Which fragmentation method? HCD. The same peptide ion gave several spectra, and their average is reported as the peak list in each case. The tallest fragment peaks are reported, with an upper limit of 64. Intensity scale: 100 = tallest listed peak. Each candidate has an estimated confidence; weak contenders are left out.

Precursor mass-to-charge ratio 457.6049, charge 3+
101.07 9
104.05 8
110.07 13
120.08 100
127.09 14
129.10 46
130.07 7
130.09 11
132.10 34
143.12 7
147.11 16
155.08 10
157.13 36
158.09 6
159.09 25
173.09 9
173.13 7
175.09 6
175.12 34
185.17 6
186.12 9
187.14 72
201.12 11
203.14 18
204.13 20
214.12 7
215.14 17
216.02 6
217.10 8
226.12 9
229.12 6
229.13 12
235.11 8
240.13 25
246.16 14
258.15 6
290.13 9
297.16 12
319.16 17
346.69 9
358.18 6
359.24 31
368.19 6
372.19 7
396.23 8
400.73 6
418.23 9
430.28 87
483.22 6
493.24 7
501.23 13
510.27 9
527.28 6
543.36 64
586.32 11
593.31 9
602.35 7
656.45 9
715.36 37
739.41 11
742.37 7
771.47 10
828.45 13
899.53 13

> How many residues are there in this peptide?
12 amino acid residues.

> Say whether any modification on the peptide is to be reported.
No.

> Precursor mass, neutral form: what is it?
Computed: 1369.793 Da. Method: (m/z − 1.00728) × 3.

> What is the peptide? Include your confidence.
TLEKQDILALAR
ID confidence: 99%

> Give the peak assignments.
101.07 [immonium Q] | 158.09 [y1-NH3] | 175.12 [y1] | 187.14 [a2] | 215.14 [b2] | 229.13 [y2-NH3] | 246.16 [y2] | 358.18 [b6^2] | 359.24 [y3] | 372.19 [internal KQD] | 430.28 [y4] | 501.23 [internal EKQD] | 543.36 [y5] | 656.45 [y6] | 715.36 [b6] | 771.47 [y7] | 828.45 [b7] | 899.53 [y8]

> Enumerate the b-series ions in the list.
b2, b6 and b7.